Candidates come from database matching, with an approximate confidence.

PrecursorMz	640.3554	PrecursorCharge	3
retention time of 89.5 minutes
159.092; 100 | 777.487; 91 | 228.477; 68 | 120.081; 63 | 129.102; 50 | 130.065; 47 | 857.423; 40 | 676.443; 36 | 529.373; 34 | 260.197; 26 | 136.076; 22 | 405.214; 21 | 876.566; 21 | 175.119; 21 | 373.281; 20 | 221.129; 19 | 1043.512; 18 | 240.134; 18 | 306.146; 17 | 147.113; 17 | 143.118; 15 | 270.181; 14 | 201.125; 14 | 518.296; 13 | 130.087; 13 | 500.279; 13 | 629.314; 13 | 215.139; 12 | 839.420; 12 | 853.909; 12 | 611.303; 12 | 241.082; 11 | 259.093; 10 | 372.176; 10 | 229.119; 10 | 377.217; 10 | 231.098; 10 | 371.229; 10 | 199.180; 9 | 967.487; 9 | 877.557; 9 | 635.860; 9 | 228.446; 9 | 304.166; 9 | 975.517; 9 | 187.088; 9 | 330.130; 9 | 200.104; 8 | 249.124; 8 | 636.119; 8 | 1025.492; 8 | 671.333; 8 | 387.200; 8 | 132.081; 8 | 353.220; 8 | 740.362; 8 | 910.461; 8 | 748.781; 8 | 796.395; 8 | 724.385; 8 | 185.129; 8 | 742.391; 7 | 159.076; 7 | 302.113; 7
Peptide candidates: {"EKLEEIDWVTFGVILK": 0.99}
Modified residues: none
Monoisotopic mass: 1918.0452 Da
Precursor error: -0.4 ppm
Matched intensity: 69%
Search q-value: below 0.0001
Protein: Protein MCM10 homolog (MCM10, Q7L590)
Residues the ladder does not order: E1-L3, G12-V13
Fragment annotation:
159.092; 100 <immonium W> | 777.487; 91 <y7> | 228.477; 68 <?> | 120.081; 63 <immonium F> | 129.102; 50 <y1-18> | 130.065; 47 <?> | 857.423; 40 <b7> | 676.443; 36 <y6> | 529.373; 34 <y5> | 260.197; 26 <y2> | 136.076; 22 <?> | 405.214; 21 <internal VTFG> | 876.566; 21 <y8> | 175.119; 21 <?> | 373.281; 20 <y3> | 221.129; 19 <internal TF-28> | 1043.512; 18 <b8> | 240.134; 18 <b2-18> | 306.146; 17 <internal TFG> | 147.113; 17 <y1> | 143.118; 15 <?> | 270.181; 14 <internal GVI> | 201.125; 14 <internal VT> | 518.296; 13 <?> | 130.087; 13 <y1-17> | 500.279; 13 <b4> | 629.314; 13 <b5> | 215.139; 12 <?> | 839.420; 12 <b7-18> | 853.909; 12 <?> | 611.303; 12 <b5-18> | 241.082; 11 <internal EE-18> | 259.093; 10 <internal EE> | 372.176; 10 <internal LEE> | 229.119; 10 <internal ID> | 377.217; 10 <?> | 231.098; 10 <internal EE-28> | 371.229; 10 <b3> | 199.180; 9 <?> | 967.487; 9 <?> | 877.557; 9 <?> | 635.860; 9 <?> | 228.446; 9 <?> | 304.166; 9 <internal FGV> | 975.517; 9 <?> | 187.088; 9 <?> | 330.130; 9 <?> | 200.104; 8 <?> | 249.124; 8 <internal TF> | 636.119; 8 <?> | 1025.492; 8 <b8-18> | 671.333; 8 <?> | 387.200; 8 <internal WVT> | 132.081; 8 <?> | 353.220; 8 <b3-18> | 740.362; 8 <?> | 910.461; 8 <?> | 748.781; 8 <?> | 796.395; 8 <?> | 724.385; 8 <b6-18> | 185.129; 8 <?> | 742.391; 7 <b6> | 159.076; 7 <?> | 302.113; 7 <internal DW>

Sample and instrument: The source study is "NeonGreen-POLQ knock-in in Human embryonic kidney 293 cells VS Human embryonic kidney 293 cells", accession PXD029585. The sample is from Homo sapiens. Conditions of this sample: strain: HEK-293T; material: nuclear extract; extract: mNeonGreen-Trap immunoprecipitation. Digestion: trypsin. Fragmentation was carried out by HCD, with Orbitrap Exploris 480 as the instrument.